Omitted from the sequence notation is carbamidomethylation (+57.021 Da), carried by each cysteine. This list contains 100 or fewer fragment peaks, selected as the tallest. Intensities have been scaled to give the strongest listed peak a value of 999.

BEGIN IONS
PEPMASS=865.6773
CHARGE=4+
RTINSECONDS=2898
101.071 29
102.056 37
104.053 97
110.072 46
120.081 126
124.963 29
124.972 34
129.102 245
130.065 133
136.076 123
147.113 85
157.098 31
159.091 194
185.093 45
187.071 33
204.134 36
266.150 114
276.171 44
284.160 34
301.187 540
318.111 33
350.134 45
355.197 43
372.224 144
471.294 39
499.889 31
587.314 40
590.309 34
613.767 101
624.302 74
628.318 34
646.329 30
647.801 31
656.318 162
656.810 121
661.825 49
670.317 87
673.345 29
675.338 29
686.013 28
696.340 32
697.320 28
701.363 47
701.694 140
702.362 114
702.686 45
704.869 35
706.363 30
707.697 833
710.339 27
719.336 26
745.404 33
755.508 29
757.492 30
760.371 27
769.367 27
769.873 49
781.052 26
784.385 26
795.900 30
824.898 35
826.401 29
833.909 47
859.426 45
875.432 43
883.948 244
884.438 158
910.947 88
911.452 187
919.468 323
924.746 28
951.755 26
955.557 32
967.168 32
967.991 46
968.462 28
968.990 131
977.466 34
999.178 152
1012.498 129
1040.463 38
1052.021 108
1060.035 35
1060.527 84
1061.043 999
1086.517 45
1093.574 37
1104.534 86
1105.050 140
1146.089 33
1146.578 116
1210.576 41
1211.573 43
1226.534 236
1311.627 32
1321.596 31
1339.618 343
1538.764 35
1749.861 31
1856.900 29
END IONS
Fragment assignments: {"y21++": 1061.043, "y21+++": 707.697, "y3": 301.187, "b11": 1339.618, "y18++": 919.468, "y1-H2O": 129.102, "y17++": 883.948, "b10": 1226.534, "immonium W": 159.091, "y18-NH3++ isotope": 911.452, "y4": 372.224, "y19++": 968.990, "y20++": 1012.498, "immonium F": 120.081, "y21-H2O++": 1052.021, "b10++": 613.767, "immonium M": 104.053, "y18-NH3++": 910.947, "b11++": 670.317, "y1": 147.113, "immonium H": 110.072, "PS internal": 185.093, "b2": 276.171, "y17-NH3++": 875.432, "y4-NH3": 355.197, "y5": 471.294, "b8": 1040.463, "immonium E": 102.056, "y2": 204.134, "y14++": 704.869, "y16-NH3++": 824.898, "y3-NH3": 284.160, "b4": 590.309, "y23++": 1146.089, "MEG internal": 318.111, "y22+++": 745.404, "EG internal": 187.071, "a11": 1311.627, "y10": 955.557, "b11-H2O": 1321.596, "y17-NH3": 1749.861, "PS-CO internal": 157.098, "y19+++": 646.329, "b5-H2O": 673.345, "y20+++": 675.338, "immonium Q": 101.071, "b6-H2O": 760.371}
Assignment: FKQWTSMMEGLPSVATQEANMHKN[+0.9840]GAIVAPGK
ID confidence: confident
Modified residues: deamidation on N24; Elemental formula: C151H239N41O46S3; Calculated mass: 3458.6785 Da; Matched intensity: 67%; From protein: Trinucleotide repeat-containing gene 6B protein (TNRC6B, Q9UPQ9); Location: 1396-1427; Species: Homo sapiens; Neutral mass: 3458.680 Da; Stretches of unproven order: F1-K2, Q3-W4, T5-M8, T16-E18, A19-H22, K23-I27

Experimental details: The sample originates from Homo sapiens. Sample conditions: strain: HEK293T; medium: DMEM with 10% fetal calf serum and 2 mM glutamine; method: Q Exactive, HCD, label-free. Proteins were proteolysed with trypsin. MS/MS fragmentation: HCD.